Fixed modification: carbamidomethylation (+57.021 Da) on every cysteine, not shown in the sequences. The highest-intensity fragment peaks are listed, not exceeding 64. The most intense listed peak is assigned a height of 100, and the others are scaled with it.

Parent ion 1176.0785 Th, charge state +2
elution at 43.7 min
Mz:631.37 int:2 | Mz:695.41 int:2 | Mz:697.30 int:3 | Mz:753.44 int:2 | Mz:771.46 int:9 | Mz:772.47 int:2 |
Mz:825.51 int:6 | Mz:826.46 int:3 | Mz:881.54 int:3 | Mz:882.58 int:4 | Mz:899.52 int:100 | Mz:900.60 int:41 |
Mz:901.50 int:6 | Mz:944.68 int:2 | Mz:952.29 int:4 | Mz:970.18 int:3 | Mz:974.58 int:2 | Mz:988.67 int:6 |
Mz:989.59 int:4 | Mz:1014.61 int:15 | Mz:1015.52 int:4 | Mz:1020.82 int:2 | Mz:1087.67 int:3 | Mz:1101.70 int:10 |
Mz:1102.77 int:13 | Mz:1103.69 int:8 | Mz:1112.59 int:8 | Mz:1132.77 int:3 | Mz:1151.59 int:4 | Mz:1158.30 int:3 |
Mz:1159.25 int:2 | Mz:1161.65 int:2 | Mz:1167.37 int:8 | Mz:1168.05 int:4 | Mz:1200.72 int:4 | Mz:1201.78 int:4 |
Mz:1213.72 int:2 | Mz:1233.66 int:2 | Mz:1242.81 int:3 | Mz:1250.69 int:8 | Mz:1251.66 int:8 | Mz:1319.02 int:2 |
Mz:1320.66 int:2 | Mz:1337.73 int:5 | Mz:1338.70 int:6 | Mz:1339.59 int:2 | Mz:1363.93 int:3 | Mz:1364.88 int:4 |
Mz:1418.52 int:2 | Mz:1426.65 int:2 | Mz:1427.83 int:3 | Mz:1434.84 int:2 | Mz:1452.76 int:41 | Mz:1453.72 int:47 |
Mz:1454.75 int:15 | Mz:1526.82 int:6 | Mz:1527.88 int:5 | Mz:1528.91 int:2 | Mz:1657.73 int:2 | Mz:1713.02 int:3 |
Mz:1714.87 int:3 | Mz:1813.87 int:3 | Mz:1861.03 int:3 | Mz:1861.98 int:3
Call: KYAEFGEYYVSN(deam)GFGVVHRK (90%)
Chemical formula: C110H155N27O31
Intensity explained: 59%
Species: Cutibacterium granulosum
Measured neutral mass: 2350.142 Da
Matched peaks: y6 695.41 | b7 825.51 | b7 iso1 826.46 | y8-H2O 881.54 | y8-NH3 882.58 | y8 899.52 | y8 iso1 900.60 | b8 988.67 | b8 iso1 989.59 | y9 1014.61 | y9 iso1 1015.52 | y10 1101.70 | b9 1151.59 | precursor-H2O++ 1167.37 | y11 1200.72 | b10-NH3 1233.66 | b10 1250.69 | b11-NH3 1320.66 | b11 1337.73 | y12 1363.93 | b12 1452.76 | y13 1526.82 | y13 iso1 1527.88 | y15 1713.02

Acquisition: This sample is of Cutibacterium granulosum DSM 20700 origin. Proteins were subjected to digestion with trypsin. Tandem mass spectra were obtained on Orbitrap Fusion Lumos by means of CID fragmentation. Expect fragment mass errors of up to 0.5 m/z.